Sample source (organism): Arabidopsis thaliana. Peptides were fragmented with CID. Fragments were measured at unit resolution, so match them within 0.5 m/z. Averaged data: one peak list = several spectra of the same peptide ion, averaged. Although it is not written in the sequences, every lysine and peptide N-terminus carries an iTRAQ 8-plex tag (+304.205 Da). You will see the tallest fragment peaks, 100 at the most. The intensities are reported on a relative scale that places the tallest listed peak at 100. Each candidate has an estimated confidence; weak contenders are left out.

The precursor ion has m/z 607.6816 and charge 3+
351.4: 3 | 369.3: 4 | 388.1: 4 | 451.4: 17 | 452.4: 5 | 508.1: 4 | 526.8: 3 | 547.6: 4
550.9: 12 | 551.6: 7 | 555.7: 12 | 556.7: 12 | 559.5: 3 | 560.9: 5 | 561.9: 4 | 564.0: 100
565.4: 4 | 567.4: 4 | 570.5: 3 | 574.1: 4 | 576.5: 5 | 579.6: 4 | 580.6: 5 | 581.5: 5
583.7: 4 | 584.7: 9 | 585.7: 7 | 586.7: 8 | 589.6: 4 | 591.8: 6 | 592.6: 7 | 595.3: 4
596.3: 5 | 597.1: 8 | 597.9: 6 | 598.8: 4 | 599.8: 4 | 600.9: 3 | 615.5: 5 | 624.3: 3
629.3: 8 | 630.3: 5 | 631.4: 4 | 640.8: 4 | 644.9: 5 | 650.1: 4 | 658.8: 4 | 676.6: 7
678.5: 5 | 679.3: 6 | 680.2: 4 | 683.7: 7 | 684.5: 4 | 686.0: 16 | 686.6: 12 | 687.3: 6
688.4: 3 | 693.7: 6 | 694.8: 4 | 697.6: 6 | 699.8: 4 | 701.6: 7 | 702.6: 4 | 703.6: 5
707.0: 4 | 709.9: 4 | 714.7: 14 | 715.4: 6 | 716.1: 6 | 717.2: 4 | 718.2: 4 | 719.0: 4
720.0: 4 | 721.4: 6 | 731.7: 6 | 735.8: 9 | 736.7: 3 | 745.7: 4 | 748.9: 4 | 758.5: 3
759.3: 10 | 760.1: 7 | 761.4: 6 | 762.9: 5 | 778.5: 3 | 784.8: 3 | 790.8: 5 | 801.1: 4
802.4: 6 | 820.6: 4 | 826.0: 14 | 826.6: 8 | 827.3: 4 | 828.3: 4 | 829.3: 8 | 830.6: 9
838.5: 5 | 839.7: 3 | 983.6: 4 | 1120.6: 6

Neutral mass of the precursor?
The neutral mass is 1820.023 Da, from (m/z − 1.00728) × 3.

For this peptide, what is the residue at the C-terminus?
Lysine (K)

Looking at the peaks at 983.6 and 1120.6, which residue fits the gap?
Gap 137.0: histidine (H), residue mass 137.1.

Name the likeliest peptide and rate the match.
MGVEVYHHLK
Reliability: very strong, 99%

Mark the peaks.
[(451.4, "y1"), (452.4, "y1 isotope"), (550.9, "y6++"), (686.0, "b9++"), (701.6, "y3"), (702.6, "y3 isotope"), (983.6, "b6"), (1120.6, "b7")]